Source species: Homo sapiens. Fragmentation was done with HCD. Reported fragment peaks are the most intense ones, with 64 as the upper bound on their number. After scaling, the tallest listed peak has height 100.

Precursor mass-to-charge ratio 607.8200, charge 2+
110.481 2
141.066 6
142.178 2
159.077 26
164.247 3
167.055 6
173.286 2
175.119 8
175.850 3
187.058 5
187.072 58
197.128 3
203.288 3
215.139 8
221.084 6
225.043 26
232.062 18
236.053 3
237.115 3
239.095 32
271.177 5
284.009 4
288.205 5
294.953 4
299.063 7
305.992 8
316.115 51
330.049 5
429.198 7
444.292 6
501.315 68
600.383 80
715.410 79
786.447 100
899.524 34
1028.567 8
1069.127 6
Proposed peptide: GEELADVGGVLR
Confidence in the match: confident
Not ruled out: -
Chemical formula: C51H87N15O19; Calculated monoisotopic mass: 1213.6303 Da; Error: -4.0 ppm; Bonds covered: 9 of 11; From protein: Scavenger receptor class A member 5 (SCARA5, Q6ZMJ2); Species: Homo sapiens; Observed mass: 1213.625 Da; Residues whose order the peaks leave open: G1-E2, G9-V10
Fragment ions:
159.077 a2+
175.119 y1+
187.072 b2+
271.177 y2-NH3+
288.205 y2+
316.115 b3+
429.198 b4+
444.292 y4+
501.315 y5+
600.383 y6+
715.410 y7+
786.447 y8+
899.524 y9+
1028.567 y10+